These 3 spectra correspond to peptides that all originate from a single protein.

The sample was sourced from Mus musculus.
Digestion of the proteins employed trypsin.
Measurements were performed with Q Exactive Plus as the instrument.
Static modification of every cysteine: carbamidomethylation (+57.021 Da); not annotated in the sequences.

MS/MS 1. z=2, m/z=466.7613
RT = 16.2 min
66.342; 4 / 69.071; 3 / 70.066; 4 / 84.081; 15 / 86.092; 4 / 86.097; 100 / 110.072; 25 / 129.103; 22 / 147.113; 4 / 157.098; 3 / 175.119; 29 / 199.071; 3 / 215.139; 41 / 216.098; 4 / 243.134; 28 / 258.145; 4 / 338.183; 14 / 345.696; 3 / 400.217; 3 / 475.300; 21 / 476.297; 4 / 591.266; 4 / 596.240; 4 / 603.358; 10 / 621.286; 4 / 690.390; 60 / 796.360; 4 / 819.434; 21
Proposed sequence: IESQTAKR
P(correct): 0.99
Peaks accounted for:
mz,ion
84.081,imm K-NH3
86.097,imm L/I
175.119,y1
215.139,a2
216.098,int. SQ
243.134,b2
345.696,y6 2+
475.300,y4
603.358,y5
690.390,y6
819.434,y7

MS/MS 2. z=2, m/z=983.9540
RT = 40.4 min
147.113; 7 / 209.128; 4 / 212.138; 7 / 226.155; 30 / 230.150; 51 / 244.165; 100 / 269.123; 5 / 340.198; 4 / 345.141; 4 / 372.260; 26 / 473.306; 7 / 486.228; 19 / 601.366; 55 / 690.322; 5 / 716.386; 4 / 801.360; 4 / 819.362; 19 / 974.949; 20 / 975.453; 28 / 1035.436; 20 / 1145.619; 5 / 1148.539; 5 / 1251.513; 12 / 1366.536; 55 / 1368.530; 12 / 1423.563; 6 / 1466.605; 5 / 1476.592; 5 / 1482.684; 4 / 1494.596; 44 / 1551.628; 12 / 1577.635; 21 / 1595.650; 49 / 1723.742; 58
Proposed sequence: ERAEGFESESEDGATKPK
P(correct): 0.95
Peaks accounted for:
mz,ion
147.113,y1
212.138,int. TK-H2O
226.155,y2-H2O
230.150,int. TK
244.165,y2
269.123,b2-NH3
345.141,int. DGAT
372.260,y3
473.306,y4
486.228,b4
601.366,y6
690.322,b6
716.386,y7
801.360,b7-H2O
819.362,b7
974.949,p-H2O 2+
975.453,p-H2O 2+ 13C
1035.436,b9
1148.539,y11
1251.513,b11
1366.536,b12
1423.563,b13
1466.605,a14
1476.592,b14-H2O
1494.596,b14
1577.635,b15-H2O
1595.650,b15
1723.742,b16

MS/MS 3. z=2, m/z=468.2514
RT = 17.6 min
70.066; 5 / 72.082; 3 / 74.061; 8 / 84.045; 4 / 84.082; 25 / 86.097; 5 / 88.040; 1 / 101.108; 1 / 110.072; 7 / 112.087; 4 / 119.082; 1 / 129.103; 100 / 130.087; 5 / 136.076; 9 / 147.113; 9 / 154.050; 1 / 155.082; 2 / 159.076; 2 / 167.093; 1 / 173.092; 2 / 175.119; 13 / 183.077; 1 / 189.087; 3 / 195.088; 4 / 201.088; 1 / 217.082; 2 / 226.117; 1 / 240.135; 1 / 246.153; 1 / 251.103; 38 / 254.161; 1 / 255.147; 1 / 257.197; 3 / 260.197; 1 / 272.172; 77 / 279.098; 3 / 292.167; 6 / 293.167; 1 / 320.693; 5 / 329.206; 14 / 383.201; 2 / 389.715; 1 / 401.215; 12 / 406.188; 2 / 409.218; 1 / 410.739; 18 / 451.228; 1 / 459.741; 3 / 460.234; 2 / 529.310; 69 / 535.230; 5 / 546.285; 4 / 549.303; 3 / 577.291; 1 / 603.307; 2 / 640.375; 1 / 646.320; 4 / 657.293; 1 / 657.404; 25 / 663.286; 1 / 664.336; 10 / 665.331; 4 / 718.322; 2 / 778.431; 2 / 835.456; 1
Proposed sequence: DYKKEPR
P(correct): 0.99
Peaks accounted for:
mz,ion
70.066,imm P
84.045,imm E-H2O
84.082,imm K-NH3
88.040,a1
101.108,imm K
112.087,imm R-NH3
136.076,imm Y
175.119,y1
251.103,a2
254.161,y2-H2O
255.147,y2-NH3
257.197,int. KK
272.172,y2
279.098,b2
292.167,int. YK
320.693,y5-NH3 2+
329.206,y5 2+
383.201,y3-H2O
401.215,y3
410.739,y6 2+
459.741,p-NH3 2+
529.310,y4
549.303,int. YKKE
640.375,y5-NH3
646.320,b5-H2O
657.404,y5
664.336,b5

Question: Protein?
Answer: Ankyrin-2 (Ank2, Q8C8R3).